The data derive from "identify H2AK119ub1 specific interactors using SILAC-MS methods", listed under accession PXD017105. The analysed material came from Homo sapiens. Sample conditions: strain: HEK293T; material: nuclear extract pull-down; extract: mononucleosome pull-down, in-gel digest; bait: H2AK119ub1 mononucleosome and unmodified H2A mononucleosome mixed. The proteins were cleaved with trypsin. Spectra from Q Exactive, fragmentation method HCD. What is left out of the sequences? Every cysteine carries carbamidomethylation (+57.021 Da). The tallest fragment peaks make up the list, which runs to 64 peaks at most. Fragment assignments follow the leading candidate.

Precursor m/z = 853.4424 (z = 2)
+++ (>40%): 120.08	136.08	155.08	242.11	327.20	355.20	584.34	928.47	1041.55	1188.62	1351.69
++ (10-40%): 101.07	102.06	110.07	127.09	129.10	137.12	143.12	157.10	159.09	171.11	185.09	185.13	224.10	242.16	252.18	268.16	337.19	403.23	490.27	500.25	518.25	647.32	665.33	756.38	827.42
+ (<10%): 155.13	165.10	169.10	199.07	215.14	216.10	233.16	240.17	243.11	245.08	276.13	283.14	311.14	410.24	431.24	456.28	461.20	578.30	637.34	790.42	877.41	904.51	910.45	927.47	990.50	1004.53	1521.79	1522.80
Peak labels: y1 185.13, y4 456.28, y5 584.34, y7 756.38, y8 827.42, y9 928.47, y10 1041.55, y11 1188.62, y12 1351.69, y14 1521.79, b2 185.09, b3 242.11, b4 355.20, b5 518.25, b6 665.33, y9-H2O 910.45, b3-H2O 224.10, b4-H2O 337.19, b5-H2O 500.25, b6-H2O 647.32, a2 157.10, a4 327.20, a5 490.27, a6 637.34, int PG-CO 127.09, int GL-CO 143.12, int PG 155.08, int GL 171.11, int LT 215.14, int PGL 268.16, int YF-CO 283.14, int YF 311.14, int PGLYF 578.30, imm Q 101.07, imm F 120.08, imm Y 136.08, b3 13C 243.11, y14 13C 1522.80
Peptide call: SPGLYFLTAGDQGTLR[+10.0083] - 99%
Modified residues: a heavy SILAC label on R16
Elemental formula: C70[13C]6H118N16[15N]4O24
Share of listed intensity explained: 80%
Cleavages seen: 11 of 15
Protein: Transducin beta-like protein 3 (TBL3, Q12788)
Species: Homo sapiens